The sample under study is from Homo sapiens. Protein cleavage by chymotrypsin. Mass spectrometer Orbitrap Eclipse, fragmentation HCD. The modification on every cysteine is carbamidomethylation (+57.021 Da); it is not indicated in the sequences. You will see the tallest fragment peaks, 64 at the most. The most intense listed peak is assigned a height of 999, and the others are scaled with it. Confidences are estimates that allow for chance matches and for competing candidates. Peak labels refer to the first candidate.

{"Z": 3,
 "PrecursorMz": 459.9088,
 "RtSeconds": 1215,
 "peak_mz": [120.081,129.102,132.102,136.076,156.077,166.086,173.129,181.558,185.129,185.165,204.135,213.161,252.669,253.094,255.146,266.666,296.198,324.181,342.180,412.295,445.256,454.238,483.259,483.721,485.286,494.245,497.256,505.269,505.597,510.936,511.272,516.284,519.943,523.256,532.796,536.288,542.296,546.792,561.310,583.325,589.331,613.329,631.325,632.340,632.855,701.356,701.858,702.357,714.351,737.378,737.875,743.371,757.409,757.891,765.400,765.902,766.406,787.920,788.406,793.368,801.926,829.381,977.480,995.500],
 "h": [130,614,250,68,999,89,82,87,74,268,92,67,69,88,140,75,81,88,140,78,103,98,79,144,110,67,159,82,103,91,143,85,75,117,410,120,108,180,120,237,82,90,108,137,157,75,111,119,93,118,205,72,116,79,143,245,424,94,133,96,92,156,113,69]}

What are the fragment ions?
y1 (156.077); y2 (255.146); b5-NH3(2+) (266.666); b3-NH3 (296.198); b6-NH3(2+) (324.181); y3 (342.180); b4 (412.295); precursor-NH3(3+) (454.238); y9(2+) (483.721); y5 (542.296); y7 (714.351); y8 (829.381)

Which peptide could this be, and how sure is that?
KALVHDGDTVSVH - 0.99

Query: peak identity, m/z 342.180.
The peak at m/z 342.180 is y3: the last 3 residues (SVH), charge 1+.

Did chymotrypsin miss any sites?
1: after L3.

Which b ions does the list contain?
b4.